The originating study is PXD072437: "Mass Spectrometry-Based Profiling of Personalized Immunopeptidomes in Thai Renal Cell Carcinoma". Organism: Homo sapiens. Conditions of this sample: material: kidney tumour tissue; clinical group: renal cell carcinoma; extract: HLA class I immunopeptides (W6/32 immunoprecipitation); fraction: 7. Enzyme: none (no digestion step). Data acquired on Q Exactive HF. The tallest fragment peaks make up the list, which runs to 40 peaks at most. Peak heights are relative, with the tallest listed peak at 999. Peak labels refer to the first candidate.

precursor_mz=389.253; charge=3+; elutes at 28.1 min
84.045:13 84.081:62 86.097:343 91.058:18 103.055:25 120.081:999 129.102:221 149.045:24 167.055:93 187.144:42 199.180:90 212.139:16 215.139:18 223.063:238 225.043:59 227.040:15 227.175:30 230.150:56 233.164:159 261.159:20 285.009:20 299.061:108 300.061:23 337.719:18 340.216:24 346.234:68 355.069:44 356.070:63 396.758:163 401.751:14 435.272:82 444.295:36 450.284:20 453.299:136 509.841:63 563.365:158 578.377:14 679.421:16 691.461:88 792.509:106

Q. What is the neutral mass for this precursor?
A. Evaluating 3 × (m/z − 1.00728) gives 1164.737 Da.

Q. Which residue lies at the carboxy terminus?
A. Leucine or isoleucine [L/I].

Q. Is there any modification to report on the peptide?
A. Modifications to report: none.

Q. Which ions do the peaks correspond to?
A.
84.081  immonium K-NH3
86.097  immonium L/I
120.081  immonium F
187.144  LT-CO internal
199.180  LL-CO internal
212.139  TK-H2O internal
215.139  LT internal
227.175  LL internal
230.150  TK internal
233.164  a2
261.159  b2
337.719  y5-NH3++
346.234  y5++
396.758  y6++
435.272  y3
444.295  y7-H2O++
453.299  y7++
509.841  y8++
563.365  y4
691.461  y5
792.509  y6

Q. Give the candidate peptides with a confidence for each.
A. FLLTKKFRL, probability 99%

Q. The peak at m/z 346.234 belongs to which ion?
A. The ion observed at m/z 346.234 is y5++. It represents the last 5 residues (KKFRL), charge 2+.